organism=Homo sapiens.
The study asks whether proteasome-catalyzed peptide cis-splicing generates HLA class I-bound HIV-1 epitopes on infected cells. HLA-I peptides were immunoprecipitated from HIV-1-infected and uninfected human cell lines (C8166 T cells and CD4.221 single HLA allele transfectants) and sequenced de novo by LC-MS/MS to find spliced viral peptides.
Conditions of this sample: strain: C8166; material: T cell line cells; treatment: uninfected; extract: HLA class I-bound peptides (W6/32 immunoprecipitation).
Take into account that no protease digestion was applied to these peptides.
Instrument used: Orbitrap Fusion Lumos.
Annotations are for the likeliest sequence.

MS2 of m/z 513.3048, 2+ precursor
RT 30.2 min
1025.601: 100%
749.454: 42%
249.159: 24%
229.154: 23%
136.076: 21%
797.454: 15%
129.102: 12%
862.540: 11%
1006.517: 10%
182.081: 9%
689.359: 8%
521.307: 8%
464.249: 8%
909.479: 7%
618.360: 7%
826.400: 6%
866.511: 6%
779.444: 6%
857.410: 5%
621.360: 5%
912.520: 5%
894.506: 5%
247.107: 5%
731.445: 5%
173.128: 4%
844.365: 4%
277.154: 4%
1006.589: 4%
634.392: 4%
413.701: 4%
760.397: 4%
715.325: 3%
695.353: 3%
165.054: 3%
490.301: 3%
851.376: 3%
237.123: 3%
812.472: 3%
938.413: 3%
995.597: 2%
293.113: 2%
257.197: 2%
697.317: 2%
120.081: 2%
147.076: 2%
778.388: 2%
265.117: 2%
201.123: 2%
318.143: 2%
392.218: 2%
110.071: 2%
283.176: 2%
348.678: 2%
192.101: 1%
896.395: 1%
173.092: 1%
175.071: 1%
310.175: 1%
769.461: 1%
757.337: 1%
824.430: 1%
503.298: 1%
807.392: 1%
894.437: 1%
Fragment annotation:
| m/z | ion |
|---|---|
| 229.154 | y2 |
| 392.218 | y3 |
| 621.360 | y5 |
| 749.454 | y6 |
| 862.540 | y7 |
| 277.154 | b2 |
| 634.392 | b5 |
| 797.454 | b6 |
| 894.506 | b7 |
| 731.445 | y6-H2O |
| 779.444 | b6-H2O |
| 249.159 | a2 |
| 769.461 | a6 |
| 866.511 | a7 |
| 1025.601 | prec |
| 521.307 | int. KKTY |
| 136.076 | imm Y |
Proposed peptide: YIKKTYPL
Match confidence: high, 99%
Elemental formula: C51H80N10O12
Calculated mass: 1024.5957 Da
Error: -0.7 ppm
Share of listed intensity explained: 63%
Protein match: Monoacylglycerol lipase ABHD2 (ABHD2, P08910)
Organism: Homo sapiens
Observed mass: 1024.595 Da
Stretches of unproven order: K4-T5